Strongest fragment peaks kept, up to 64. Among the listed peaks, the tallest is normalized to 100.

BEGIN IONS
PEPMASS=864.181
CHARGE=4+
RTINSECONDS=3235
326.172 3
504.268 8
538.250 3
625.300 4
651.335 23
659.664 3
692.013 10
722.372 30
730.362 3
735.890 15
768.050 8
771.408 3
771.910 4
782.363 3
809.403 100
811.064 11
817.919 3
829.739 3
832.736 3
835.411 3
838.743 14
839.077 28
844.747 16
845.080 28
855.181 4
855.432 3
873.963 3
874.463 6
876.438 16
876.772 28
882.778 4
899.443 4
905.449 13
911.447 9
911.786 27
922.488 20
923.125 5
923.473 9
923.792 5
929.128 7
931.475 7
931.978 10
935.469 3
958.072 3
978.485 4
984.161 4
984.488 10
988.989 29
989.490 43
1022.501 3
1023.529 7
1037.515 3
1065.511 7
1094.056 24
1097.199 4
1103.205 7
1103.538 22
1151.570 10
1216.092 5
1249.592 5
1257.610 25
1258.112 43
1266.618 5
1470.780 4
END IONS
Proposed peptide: LGIDHIDLYQLHGGTIDDPLDETISAFDELK, 99%
Modifications: none; Intensity explained: 75%; Cleavages seen: 15 of 30; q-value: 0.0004
Fragment ions:
y4 504.268
y5 651.335
y5++ 326.172
y6 722.372
y7 809.403
y8 922.488
y9 1023.529
b16++ 873.963
b17++ 931.475
b18++ 988.989
b18+++ 659.664
b19++ 1037.515
b19+++ 692.013
b20++ 1094.056
b21++ 1151.570
b21+++ 768.050
b22++ 1216.092
b22+++ 811.064
b23++ 1266.618
b23+++ 844.747
b25+++ 911.447
b27+++ 984.161
b28+++ 1022.501
b29+++ 1065.511
b30+++ 1103.205
y11-H2O 1249.592
y11-H2O++ 625.300
y13-H2O++ 730.362
b23-H2O++ 1257.610
b23-NH3++ 1258.112
b23+++ iso1 845.080
b16++ iso1 874.463
b25+++ iso1 911.786
b17++ iso1 931.978
b27+++ iso1 984.488
b18++ iso1 989.490
b30+++ iso1 1103.538

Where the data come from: Derived from Staphylococcus aureus. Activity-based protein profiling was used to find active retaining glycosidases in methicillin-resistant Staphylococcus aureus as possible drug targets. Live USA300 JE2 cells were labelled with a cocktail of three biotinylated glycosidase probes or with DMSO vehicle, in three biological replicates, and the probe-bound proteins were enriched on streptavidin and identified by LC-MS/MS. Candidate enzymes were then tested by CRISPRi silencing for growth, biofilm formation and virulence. Sample conditions: strain: USA300 JE2; material: cells; medium: tryptic soy agar with 100 mM MgCl2; time: 24 h growth; extract: streptavidin enrichment of probe-labelled proteins. Protease: trypsin. Instrument and fragmentation method: LTQ Orbitrap, CID.